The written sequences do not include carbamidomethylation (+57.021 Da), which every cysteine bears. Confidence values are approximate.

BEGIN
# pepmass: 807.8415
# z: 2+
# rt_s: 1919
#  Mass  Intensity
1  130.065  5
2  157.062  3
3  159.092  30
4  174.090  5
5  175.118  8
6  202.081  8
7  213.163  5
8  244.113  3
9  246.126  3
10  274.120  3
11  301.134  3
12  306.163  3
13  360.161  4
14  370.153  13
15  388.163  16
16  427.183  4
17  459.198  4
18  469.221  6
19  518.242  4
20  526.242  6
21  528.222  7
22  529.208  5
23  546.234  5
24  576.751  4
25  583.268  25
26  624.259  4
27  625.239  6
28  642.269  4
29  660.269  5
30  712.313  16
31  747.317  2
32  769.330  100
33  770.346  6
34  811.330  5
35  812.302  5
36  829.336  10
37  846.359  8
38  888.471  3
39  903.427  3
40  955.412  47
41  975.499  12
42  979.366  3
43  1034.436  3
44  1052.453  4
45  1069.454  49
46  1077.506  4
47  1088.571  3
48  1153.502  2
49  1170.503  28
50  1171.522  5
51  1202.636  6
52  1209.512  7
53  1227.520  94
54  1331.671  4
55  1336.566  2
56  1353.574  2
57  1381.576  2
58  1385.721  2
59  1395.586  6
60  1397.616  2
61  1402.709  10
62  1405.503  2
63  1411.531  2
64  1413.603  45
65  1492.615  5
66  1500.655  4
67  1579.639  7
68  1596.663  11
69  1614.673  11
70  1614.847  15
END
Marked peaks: {"159.092": "immonium W", "174.090": "a_2", "175.118": "y_1", "202.081": "b_2", "246.126": "int SW-28", "274.120": "int SW", "306.163": "y_2", "360.161": "a_3", "370.153": "b_3-18", "388.163": "b_3", "459.198": "int WGTN", "469.221": "y_3", "526.242": "y_4", "528.222": "b_5-18", "529.208": "b_5-17", "546.234": "b_5", "576.751": "y_10-18^2", "583.268": "y_5", "642.269": "b_6-18", "660.269": "b_6", "712.313": "y_6", "769.330": "y_7", "829.336": "b_7-17", "846.359": "b_7", "955.412": "y_8", "1069.454": "y_9", "1170.503": "y_10", "1209.512": "y_11-18", "1227.520": "y_11", "1395.586": "y_12-18", "1413.603": "y_12", "1500.655": "y_13", "1614.673": "parent"}
Top candidate: NSWGTNWGEGGYMR
Posterior probability: 99%
Precursor error: +0.2 ppm | Intensity explained: 78% | Bonds covered: 13 of 13 | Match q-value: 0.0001 | Taxon: Actinidia chinensis

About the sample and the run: Sample organism: Actinidia chinensis. Sample conditions: material: extracellular vesicles from pollen; treatment: germinated pollen; medium: germination medium (10% sucrose, boric acid, calcium nitrate). The protease used was trypsin. Measurements were performed with TripleTOF 6600 as the instrument.